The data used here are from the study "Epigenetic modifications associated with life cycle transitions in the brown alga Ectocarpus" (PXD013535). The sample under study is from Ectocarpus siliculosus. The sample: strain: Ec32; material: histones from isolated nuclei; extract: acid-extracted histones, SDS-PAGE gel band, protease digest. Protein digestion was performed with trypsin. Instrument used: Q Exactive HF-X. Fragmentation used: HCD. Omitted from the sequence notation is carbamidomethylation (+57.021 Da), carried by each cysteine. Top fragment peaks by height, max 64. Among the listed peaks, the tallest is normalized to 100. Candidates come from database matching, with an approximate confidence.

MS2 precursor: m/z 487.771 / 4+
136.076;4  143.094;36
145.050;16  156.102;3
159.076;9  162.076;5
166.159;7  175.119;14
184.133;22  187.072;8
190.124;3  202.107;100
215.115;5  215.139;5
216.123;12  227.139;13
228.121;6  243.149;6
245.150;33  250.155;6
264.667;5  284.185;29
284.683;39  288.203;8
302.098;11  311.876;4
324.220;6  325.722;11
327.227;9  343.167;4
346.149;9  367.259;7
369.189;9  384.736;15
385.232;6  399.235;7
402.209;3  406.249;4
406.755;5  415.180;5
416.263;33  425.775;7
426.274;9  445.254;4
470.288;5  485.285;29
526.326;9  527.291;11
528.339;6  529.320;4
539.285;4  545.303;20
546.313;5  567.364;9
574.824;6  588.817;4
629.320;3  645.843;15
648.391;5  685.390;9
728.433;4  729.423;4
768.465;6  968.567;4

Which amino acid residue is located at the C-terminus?
The residue is arginine (R).

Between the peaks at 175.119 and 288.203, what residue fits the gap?
Gap 113.084: leucine or isoleucine (L/I), residue mass 113.084.

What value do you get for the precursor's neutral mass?
It is 1947.055 Da, since (m/z − 1.00728) × 4 gives that value.

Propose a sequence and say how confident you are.
DADLLKHNLGVNLEQLR (near certain, 99%)

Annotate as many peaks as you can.
159.076,a(2)
175.119,y(1)
187.072,b(2)
288.203,y(2)
302.098,b(3)
399.235,y(3)-NH3
415.180,b(4)
416.263,y(3)
527.291,y(4)-H2O
539.285,b(10)^2
545.303,y(4)
588.817,b(11)^2
645.843,b(12)^2

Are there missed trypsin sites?
1 skipped, after K6.

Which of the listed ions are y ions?
y1, y2, y3 and y4.